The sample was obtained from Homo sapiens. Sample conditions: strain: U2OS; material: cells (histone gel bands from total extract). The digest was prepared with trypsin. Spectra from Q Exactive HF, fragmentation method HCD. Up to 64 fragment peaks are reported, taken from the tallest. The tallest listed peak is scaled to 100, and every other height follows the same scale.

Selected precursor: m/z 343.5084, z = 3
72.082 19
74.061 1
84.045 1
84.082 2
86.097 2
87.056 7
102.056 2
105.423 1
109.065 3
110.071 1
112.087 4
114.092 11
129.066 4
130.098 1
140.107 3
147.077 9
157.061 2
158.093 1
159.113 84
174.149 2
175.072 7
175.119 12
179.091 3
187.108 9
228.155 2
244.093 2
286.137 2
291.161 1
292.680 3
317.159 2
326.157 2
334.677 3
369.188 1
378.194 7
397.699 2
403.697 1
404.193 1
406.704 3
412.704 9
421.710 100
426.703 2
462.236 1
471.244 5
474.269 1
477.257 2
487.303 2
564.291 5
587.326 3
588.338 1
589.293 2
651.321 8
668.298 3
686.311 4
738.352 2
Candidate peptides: {"SVSSSSYRR": "99%"}
Elemental formula: C41H69N15O16
Theoretical neutral mass: 1027.5047 Da
Precursor error: -1.3 ppm
Explained intensity: 78%
Organism: Homo sapiens
Measured neutral mass: 1027.503 Da
Peak identities:
175.12 y1+
291.16 y4++
334.68 y5++
378.19 y6++
421.71 y7++
471.24 y8++
187.11 b2+
158.09 y1-NH3+
477.26 y3-NH3+
564.29 y4-NH3+
651.32 y5-NH3+
738.35 y6-NH3+
369.19 y6-H2O++
412.70 y7-H2O++
462.24 y8-H2O++
159.11 a2+
147.08 SS-CO internal
157.06 SS-H2O internal
175.07 SS internal
72.08 imm. V
112.09 imm. R-NH3